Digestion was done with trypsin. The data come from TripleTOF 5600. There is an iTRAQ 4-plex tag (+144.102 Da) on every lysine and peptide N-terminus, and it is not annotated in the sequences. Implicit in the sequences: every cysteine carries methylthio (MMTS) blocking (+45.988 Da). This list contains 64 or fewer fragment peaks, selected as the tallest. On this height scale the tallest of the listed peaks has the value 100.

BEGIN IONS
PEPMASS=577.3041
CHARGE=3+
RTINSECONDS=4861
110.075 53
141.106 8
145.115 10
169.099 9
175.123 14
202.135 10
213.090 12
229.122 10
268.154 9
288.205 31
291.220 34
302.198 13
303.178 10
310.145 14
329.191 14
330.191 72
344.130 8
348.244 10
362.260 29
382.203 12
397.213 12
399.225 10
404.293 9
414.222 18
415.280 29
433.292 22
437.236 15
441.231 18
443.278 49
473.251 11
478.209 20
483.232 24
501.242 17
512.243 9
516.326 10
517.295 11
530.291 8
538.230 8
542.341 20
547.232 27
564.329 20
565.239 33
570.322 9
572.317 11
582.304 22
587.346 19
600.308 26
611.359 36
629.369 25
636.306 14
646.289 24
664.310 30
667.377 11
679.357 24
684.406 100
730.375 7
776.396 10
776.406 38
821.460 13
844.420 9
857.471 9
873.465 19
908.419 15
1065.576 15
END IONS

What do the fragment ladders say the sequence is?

Precursor m/z = 577.3041, charge = 3+, neutral mass = 1728.890 Da.

y ions read from the C-terminal end; the starting point is water plus a proton (19.018):
y1 291.220: +272.202 = K(+144.10)
y3 433.292: +142.072 = maybe A + A
y4 564.329: +131.037 = M
y5 679.357: +115.028 = D
y6 776.406: +97.049 = P
y7 873.465: +97.059 = P
Spacing between the final y ion and MH+: 856.43 = a gap that this step does not resolve

b ladder as read from the N-terminus, with a proton (1.007) as the base:
b2 330.191: +329.184 = perhaps A + N, or G + Q, after taking off the terminal +144.10 (order unknown)
b3 443.278: +113.087 = L/I
b4 542.341: +99.063 = V
b5 629.369: +87.028 = S
b7 857.471: +228.102 = perhaps D + L/I, or E + V, or M + P, or N + N (order unknown)

Combined: [329.184 Da]LVS[228.102 Da]PPDM[142.072 Da]K. These steps give only the mass of each gap. I and L are not distinguished.

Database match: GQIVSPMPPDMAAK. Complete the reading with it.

[+144.1021]-GQ weighs 329.182, for the gap of 329.184.
PM weighs 228.093, for the gap of 228.102.
AA weighs 142.074, for the gap of 142.072.
Peptide mass: 1728.915 Da (calculated).

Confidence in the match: 99%
Ions assigned:
y1: 291.220
y3: 433.292
y4: 564.329
y5: 679.357
y6: 776.406
y7: 873.465
y7^2: 437.236
b2: 330.191
b3: 443.278
b4: 542.341
b5: 629.369
b7: 857.471
b5-H2O: 611.359
a2: 302.198
a3: 415.280
internal PDM: 344.130